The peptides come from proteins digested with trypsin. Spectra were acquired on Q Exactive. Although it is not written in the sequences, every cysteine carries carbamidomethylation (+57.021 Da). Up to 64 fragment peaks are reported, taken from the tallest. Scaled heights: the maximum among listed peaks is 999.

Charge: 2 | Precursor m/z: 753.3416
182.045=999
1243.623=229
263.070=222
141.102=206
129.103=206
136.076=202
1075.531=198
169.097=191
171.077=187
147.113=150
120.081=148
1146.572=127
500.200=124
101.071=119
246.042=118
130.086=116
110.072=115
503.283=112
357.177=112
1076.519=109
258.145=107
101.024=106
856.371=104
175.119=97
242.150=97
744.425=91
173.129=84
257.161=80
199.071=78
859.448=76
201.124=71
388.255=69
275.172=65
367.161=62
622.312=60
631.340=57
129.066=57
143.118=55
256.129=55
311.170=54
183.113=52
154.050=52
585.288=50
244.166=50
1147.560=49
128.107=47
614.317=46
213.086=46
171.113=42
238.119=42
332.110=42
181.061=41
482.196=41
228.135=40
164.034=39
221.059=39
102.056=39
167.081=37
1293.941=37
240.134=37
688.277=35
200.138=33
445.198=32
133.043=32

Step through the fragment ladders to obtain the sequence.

For the precursor at m/z 753.3416 in charge state 2+, the neutral mass is 1504.669 Da.

y series from the C-terminal end, starting value H2O + H+ (19.018):
y1 147.113: +128.095 = K
y2 275.172: +128.059 = Q
y3 388.255: +113.083 = L/I
y4 503.283: +115.028 = D
y5 631.340: +128.057 = Q
y6 744.425: +113.085 = L/I
y7 859.448: +115.023 = D
y9 1075.531: +216.083 = a gap, perhaps D + T, or E + S
y10 1146.572: +71.041 = A
y11 1243.623: +97.051 = P
Beyond the last y ion, up to the whole peptide (MH+): 262.05 = a gap, perhaps D + M(+15.99)

Combined: {262.05}PA{216.083}DLQDLQK. These steps give only the mass of each gap. I and L are not distinguished.

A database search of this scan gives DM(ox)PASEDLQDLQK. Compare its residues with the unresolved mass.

DM(ox) weighs 262.062, for the gap of 262.05.
SE weighs 216.075, for the gap of 216.083.
The peptide's calculated mass is 1504.672 Da.

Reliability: very high, 99%
Assignments: imm. Q 101.071, imm. E 102.056, y1-H2O 129.103, y1-NH3 130.086, y1 147.113, b2-CH4SO 199.071, internal PAS-H2O 238.119, internal PAS 256.129, y2-H2O 257.161, y2-NH3 258.145, b2 263.070, y2 275.172, internal SED 332.110, internal DLQ 357.177, b4-CH4SO 367.161, y3 388.255, internal PASED 500.200, y4 503.283, y5-NH3 614.317, y11²⁺ 622.312, y5 631.340, y6 744.425, y7 859.448, y9 1075.531, y10 1146.572, y11 1243.623